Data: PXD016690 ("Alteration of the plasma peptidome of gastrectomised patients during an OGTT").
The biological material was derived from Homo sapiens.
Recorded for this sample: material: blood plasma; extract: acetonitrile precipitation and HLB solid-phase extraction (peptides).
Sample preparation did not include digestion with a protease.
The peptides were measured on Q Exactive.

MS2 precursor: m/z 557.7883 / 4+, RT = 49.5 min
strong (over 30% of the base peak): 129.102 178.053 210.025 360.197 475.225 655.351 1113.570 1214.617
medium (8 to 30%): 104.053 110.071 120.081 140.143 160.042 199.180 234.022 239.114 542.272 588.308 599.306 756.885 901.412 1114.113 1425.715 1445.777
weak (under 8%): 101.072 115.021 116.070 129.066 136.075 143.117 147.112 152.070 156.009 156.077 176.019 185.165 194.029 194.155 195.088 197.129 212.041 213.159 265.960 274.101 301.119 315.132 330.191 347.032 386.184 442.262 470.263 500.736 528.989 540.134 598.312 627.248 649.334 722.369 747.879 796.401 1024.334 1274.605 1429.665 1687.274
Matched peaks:
ion	m/z
y3 +ARN	360.197
y4 +D	475.225
y5 +L	588.308
y11	1214.617
b2 +TH	239.114
b3 +F	386.184
b5 +GV	542.272
b6 +L	655.351
b8 +MD	901.412
b13	1425.715
b14²⁺ +S	756.885
y11-NH3²⁺	599.306
b14-H2O²⁺	747.879
Q immonium	101.072
M immonium	104.053
H immonium	110.071
F immonium	120.081
First choice: THFGVLMDLPRSASQLDARN
How sure: 0.99
Modifications: none; Calculated mass: 2227.1168 Da; Share of listed intensity explained: 38%; Bond coverage: 11 of 19; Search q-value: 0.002; Protein match: Adhesion G-protein coupled receptor G6 (ADGRG6, Q86SQ4); Residues: 841-860; Taxon: Homo sapiens; Measured neutral mass: 2227.124 Da